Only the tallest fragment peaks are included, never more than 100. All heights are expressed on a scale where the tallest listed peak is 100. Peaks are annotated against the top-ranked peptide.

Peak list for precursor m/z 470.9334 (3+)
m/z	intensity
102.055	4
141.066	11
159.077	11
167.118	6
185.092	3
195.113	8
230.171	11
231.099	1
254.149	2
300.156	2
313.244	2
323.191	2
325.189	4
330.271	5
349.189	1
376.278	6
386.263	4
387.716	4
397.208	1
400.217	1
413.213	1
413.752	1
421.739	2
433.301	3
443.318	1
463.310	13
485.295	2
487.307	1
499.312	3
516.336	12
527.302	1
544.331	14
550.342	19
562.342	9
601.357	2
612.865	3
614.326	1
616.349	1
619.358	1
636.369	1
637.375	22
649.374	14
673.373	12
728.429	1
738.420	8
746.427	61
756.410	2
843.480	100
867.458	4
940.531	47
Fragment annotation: 102.06 (immonium E), 230.17 (whole tag), 376.28 (y1), 387.72 (b4^2+), 463.31 (y2), 516.34 (a2), 527.30 (b2-NH3), 544.33 (b2), 550.34 (y3), 619.36 (y4-H2O), 637.38 (y4), 673.37 (b3), 738.42 (y5), 756.41 (b4-H2O), 867.46 (y6)
Suggested sequence: [+229.1629]-NK[+72.0211]ETSSSK[+229.1629] (70%)

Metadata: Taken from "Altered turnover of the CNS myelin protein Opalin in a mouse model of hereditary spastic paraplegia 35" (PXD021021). Material from Mus musculus was analysed. Sample details: material: brain myelin; mixed conditions: wild type and FA2H knockout at 6, 13 and 17 months. The protein sample was treated with trypsin for digestion. Instrument | LTQ Orbitrap Velos. Fragments with a clear isotope pattern were recalculated as singly charged ions.